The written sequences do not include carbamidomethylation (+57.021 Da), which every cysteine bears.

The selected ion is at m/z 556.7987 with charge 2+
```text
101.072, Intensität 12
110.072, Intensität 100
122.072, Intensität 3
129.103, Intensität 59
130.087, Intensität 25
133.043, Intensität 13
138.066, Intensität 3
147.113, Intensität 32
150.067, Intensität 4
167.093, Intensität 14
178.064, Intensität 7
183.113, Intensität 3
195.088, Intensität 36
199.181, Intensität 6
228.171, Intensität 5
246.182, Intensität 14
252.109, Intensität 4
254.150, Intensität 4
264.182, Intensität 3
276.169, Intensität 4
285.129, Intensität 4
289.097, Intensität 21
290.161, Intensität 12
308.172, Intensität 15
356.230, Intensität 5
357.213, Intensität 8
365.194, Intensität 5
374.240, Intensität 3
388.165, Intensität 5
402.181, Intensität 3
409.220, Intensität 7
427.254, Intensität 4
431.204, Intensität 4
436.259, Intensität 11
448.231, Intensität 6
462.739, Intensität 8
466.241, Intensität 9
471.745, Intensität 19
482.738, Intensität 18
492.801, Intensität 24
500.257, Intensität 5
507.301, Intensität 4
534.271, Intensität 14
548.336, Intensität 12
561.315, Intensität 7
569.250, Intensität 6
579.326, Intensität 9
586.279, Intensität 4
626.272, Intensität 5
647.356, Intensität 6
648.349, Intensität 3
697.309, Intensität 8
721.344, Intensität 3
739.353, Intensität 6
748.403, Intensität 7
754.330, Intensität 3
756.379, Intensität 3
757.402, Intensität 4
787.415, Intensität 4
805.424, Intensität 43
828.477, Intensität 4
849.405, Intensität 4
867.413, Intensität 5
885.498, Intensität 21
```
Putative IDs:
1) LGHGTICQVK (very high, 99%)
PTMs: only the fixed ones; Calculated monoisotopic mass: 1111.5808 Da; Precursor error: +1.8 ppm; Backbone bonds with an ion: 9 of 9; Observed mass: 1111.583 Da
Assignments: H immonium (110.072), y1-18 (129.103), y7 (805.424), internal-GH (195.088), y1 (147.113), y1-17 (130.087), internal-CQ (289.097), y8^2 (471.745), b3 (308.172), y4 (534.271), internal-GH-28 (167.093), y2 (246.182), C(cam) immonium (133.043), Q immonium (101.072), b6 (579.326), b5 (466.241), y3-17 (357.213), y8-18^2 (462.739), b6-18 (561.315), internal-HGTI (409.220), y6 (748.403), b5-18 (448.231), y5 (647.356), b7 (739.353), y9^2 (500.257), b8 (867.413), internal-CQV (388.165), b4 (365.194), y3-18 (356.230), y2-18 (228.171), y7-18 (787.415), internal-GHG (252.109), b8-18 (849.405), y3 (374.240), internal-ICQ (402.181), b7-18 (721.344)

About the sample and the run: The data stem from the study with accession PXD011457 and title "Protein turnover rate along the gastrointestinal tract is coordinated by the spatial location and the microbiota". Organism(s): Mus musculus. Sample details: fraction: SAX fraction pH 11. Proteins were subjected to digestion with trypsin. Dissociation method: HCD.